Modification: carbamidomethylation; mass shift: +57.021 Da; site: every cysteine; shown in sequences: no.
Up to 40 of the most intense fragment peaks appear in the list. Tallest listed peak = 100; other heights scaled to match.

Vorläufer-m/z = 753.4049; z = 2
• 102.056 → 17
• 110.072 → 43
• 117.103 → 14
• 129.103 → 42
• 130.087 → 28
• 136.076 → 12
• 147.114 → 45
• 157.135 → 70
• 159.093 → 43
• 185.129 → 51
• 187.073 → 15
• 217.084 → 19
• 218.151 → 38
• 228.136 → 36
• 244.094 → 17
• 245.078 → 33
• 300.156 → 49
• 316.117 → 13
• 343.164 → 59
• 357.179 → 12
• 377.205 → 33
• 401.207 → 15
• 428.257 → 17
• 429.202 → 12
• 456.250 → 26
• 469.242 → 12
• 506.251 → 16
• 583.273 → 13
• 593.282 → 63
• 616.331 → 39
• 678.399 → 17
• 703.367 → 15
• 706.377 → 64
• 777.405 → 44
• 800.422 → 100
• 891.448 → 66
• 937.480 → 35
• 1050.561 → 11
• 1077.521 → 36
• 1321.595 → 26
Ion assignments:
  147.11 y1
  218.15 y2
  616.33 y6
  703.37 y7
  800.42 y8
  937.48 y9
  469.24 y9++
  1050.56 y10
  228.14 b2
  343.16 b3
  456.25 b4
  129.10 y1-H2O
  130.09 y1-NH3
  244.09 QD internal
  357.18 QDL internal
  583.27 PSPATE internal
  102.06 imm. E
  110.07 imm. H
Top candidate: VQDLLHPSPATEAK
Estimated confidence: 99%
Alternative assignments: none in contention
Elemental formula: C66H108N18O22
Mass error: +4.4 ppm
Intensity explained: 45%
Cleavages seen: 9 of 13
Source protein: Small ribosomal subunit protein eS27 (RPS27, A0A1D8PTI7)
Location: 4-17
Measured neutral mass: 1504.795 Da
Peptide ends: one end was not made by the enzyme
Order taken from the database: V1-Q2, P9-E12

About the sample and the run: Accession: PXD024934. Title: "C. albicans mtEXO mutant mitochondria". Source species: Candida albicans. Experimental condition: material: isolated mitochondria; extract: FASP trypsin digest. Proteolysis was carried out with trypsin. Mass spectrometer LTQ Orbitrap Elite, fragmentation HCD.